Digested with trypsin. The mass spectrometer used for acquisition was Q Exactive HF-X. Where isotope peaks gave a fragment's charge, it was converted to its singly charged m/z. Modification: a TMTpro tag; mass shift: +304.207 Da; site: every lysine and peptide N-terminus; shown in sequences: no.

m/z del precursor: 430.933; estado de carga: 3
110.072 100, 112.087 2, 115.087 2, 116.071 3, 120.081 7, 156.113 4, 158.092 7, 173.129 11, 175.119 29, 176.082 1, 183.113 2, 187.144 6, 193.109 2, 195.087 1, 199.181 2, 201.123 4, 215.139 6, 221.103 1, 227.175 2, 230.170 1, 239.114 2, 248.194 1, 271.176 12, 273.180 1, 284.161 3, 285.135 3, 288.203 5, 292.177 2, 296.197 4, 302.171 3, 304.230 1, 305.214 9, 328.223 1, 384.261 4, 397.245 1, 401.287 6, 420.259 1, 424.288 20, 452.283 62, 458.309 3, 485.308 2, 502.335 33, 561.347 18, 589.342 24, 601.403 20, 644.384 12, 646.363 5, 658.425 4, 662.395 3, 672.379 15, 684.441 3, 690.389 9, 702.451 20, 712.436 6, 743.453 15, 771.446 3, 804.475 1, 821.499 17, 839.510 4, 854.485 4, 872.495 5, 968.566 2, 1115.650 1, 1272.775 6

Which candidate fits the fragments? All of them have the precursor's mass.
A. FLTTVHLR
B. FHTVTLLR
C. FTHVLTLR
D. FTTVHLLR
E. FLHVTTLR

The answer is FHTVTLLR, option B. Matched b and y ions: 5 for A, 11 for B, 8 for C, 6 for D and 5 for E.

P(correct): 99%
Matched peaks:
- 175.119: y1
- 288.203: y2
- 401.287: y3
- 502.335: y4
- 601.403: y5
- 702.451: y6
- 839.510: y7
- 420.259: y7^2
- 452.283: b1
- 589.342: b2
- 690.389: b3
- 158.092: y1-NH3
- 271.176: y2-NH3
- 384.261: y3-NH3
- 485.308: y4-NH3
- 684.441: y6-H2O
- 821.499: y7-H2O
- 672.379: b3-H2O
- 771.446: b4-H2O
- 872.495: b5-H2O
- 424.288: a1
- 561.347: a2
- 662.395: a3
- 173.129: int(TV-CO)
- 183.113: int(TV-H2O)
- 187.144: int(TL-CO)
- 199.181: int(LL-CO)
- 201.123: int(TV)
- 215.139: int(TL)
- 221.103: int(HT-H2O)
- 227.175: int(LL)
- 239.114: int(HT)
- 284.161: int(TVT-H2O)
- 302.171: int(TVT)
- 328.223: int(TLL)
- 110.072: imm H
- 112.087: imm R-NH3
- 120.081: imm F
- 305.214: whole tag